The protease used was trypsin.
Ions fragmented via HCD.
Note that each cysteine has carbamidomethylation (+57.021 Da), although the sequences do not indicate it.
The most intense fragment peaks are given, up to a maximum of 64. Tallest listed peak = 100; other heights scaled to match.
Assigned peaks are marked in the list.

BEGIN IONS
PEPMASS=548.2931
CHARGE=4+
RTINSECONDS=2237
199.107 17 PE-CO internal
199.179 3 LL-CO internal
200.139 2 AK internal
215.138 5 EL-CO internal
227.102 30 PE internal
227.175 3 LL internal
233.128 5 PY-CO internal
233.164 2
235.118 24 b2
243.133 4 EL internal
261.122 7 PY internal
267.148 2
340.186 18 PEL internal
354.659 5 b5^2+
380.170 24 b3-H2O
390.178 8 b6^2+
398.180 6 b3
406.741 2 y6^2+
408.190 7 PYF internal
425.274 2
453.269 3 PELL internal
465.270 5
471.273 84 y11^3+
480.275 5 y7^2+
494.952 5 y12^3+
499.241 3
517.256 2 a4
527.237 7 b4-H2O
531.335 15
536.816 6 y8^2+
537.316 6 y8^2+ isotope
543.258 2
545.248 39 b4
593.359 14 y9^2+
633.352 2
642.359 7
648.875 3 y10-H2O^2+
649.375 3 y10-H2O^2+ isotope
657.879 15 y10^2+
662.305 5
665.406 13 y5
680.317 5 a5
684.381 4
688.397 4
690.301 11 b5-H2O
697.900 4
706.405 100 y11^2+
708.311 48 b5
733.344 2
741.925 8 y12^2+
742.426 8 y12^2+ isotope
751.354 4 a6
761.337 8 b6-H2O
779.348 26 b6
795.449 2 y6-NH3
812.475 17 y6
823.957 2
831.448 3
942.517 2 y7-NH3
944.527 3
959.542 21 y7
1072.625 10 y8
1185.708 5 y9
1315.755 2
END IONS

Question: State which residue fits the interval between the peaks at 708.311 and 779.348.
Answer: gap=71.037; residue=alanine (A); residue mass=71.037

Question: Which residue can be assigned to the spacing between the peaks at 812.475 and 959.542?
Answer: Between the peaks lies a gap of 147.067, matching phenylalanine (F), for which the residue mass is 147.068.

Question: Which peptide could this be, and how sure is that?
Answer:
#1 HPYFYAPELLFFAKRYK: secure

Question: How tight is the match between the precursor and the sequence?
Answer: With a calculated m/z of 548.2938, the error comes to -1.3 ppm.